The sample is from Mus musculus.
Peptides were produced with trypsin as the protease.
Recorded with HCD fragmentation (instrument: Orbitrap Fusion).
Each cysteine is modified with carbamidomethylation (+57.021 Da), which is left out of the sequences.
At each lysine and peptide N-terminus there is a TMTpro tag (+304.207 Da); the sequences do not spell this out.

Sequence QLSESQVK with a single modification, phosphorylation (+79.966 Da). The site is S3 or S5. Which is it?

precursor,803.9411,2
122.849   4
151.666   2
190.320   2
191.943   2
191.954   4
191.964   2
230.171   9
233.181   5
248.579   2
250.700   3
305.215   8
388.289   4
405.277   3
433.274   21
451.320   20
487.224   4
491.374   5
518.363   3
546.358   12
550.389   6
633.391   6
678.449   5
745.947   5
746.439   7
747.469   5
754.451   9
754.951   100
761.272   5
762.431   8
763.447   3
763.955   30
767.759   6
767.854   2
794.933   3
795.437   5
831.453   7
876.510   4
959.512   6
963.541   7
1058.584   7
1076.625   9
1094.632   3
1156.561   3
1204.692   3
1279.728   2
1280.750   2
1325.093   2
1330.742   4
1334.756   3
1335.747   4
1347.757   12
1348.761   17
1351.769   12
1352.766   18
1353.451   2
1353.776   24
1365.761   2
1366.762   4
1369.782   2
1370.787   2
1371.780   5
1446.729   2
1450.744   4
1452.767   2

The location is S5: QLSES[Phospho]QVK. With the modification on S5 there is a fit to b3 at 633.391 and b4 at 762.431; with it on S3 there is not.

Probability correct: 99%
Peaks accounted for: 305.22 -> whole tag | 405.28 -> a1 | 433.27 -> b1 | 451.32 -> y1 | 518.36 -> a2 | 546.36 -> b2 | 550.39 -> y2 | 633.39 -> b3 | 678.45 -> y3 | 747.47 -> y4-H3PO4 | 754.95 -> prec-H3PO4 2+ | 762.43 -> b4 | 794.93 -> prec-H2O 2+ | 795.44 -> prec-H2O 2+ M+1 | 831.45 -> b5-H3PO4 | 876.51 -> y5-H3PO4 | 959.51 -> b6-H3PO4 | 963.54 -> y6-H3PO4 | 1058.58 -> b7-H3PO4 | 1076.63 -> y7-H3PO4 | 1156.56 -> b7